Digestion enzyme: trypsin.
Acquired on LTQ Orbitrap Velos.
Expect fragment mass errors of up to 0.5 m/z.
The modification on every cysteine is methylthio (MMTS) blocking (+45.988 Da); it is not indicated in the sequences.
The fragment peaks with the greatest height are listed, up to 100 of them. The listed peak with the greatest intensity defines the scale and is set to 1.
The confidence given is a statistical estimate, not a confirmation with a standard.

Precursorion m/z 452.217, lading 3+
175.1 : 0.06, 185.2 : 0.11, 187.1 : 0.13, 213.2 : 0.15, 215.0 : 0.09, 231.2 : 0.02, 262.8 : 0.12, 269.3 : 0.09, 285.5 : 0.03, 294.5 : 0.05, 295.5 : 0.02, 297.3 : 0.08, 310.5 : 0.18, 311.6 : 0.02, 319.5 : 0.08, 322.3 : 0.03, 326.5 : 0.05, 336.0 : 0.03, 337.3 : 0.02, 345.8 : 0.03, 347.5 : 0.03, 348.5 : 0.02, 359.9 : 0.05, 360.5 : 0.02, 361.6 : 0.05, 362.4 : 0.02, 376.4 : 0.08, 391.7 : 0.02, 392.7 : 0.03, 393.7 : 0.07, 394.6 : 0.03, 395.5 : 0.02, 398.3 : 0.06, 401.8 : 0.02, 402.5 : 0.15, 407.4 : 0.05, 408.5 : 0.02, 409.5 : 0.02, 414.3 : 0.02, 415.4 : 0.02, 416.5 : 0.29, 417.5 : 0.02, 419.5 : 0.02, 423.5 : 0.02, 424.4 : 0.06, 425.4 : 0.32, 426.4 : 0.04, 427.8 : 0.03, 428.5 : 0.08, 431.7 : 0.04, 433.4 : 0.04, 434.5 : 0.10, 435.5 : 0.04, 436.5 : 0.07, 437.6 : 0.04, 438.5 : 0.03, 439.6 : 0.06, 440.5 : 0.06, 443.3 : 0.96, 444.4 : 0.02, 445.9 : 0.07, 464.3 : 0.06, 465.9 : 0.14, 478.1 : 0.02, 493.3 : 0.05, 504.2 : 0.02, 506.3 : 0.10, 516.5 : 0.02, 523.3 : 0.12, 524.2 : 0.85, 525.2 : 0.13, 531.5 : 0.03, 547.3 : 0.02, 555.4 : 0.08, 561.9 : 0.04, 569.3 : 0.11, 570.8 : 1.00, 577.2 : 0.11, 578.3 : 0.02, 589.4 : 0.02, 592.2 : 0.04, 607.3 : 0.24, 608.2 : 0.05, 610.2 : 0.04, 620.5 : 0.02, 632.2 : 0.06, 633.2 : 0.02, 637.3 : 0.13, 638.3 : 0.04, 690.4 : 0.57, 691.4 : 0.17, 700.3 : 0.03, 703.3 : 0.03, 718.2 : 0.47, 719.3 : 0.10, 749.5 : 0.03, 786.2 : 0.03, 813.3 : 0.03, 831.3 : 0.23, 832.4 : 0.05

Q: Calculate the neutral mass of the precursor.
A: 1353.629 Da, obtained as 3 × (m/z − 1.00728).

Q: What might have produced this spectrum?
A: DVKPECLVDYK (confident)

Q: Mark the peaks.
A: 425.4: y(3), 213.2: y(3)²⁺, 524.2: y(4), 262.8: y(4)²⁺, 637.3: y(5), 786.2: y(6), 393.7: y(6)²⁺, 570.8: y(9)²⁺, 215.0: b(2), 569.3: b(5), 718.2: b(6), 831.3: b(7), 416.5: b(7)²⁺, 465.9: b(8)²⁺, 523.3: b(9)²⁺, 187.1: a(2), 426.4: y(3) M+1, 525.2: y(4) M+1, 638.3: y(5) M+1, 719.3: b(6) M+1, 832.4: b(7) M+1

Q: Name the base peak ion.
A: The peak at m/z 570.8 belongs to y(9)²⁺, i.e. the last 9 residues (KPECLVDYK), charge 2+.

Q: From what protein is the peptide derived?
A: MSP domain-containing protein (BEMITA_LOCUS4501, A0A9P0CCB3), residues 111 to 121.

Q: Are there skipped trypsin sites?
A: None.

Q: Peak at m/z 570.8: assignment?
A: m/z 570.8: y(9)²⁺, the last 9 residues (KPECLVDYK), charge 2+.